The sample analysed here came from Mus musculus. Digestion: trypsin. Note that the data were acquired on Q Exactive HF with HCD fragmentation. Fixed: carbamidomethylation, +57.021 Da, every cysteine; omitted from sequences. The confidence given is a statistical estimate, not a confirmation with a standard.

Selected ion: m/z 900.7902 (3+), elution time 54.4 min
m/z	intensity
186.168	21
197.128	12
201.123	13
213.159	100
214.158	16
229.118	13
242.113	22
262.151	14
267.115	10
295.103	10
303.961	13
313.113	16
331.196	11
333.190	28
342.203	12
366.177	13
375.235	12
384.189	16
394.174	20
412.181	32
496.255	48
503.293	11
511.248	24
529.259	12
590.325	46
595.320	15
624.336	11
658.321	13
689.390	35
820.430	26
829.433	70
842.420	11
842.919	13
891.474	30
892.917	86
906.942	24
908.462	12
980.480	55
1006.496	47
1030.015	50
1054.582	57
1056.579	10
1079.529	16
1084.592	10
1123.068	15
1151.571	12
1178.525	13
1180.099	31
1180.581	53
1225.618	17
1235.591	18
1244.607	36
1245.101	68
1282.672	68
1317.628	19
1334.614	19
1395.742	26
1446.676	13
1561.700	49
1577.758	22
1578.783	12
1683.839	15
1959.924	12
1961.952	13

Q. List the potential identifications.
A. LVEGGSVVFECQIGGNPKPHVYWK
Reliability: 99%

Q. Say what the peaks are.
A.
- 201.123: VE-CO internal
- 213.159: b2
- 229.118: VE internal
- 333.190: y2
- 342.203: b3
- 496.255: y3
- 595.320: y4
- 624.336: b7-H2O
- 829.433: y6
- 842.420: y14++
- 842.919: y14++ iso1
- 906.942: y15++
- 980.480: y16++
- 1030.015: y17++
- 1054.582: y8
- 1079.529: y18++
- 1123.068: y19++
- 1151.571: y20++
- 1180.099: y21++
- 1235.591: y22-H2O++
- 1244.607: y22++
- 1245.101: y22++ iso1
- 1282.672: y11
- 1395.742: y12
- 1683.839: y14
- 1959.924: y16

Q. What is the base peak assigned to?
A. The annotation at m/z 213.159 is b2, which stands for the first 2 residues (LV), charge 1+.

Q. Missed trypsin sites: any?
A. No site was missed.

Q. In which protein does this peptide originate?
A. Titin (Ttn, A2ASS6), residues 1095 to 1118.

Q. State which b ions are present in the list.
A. b2 and b3.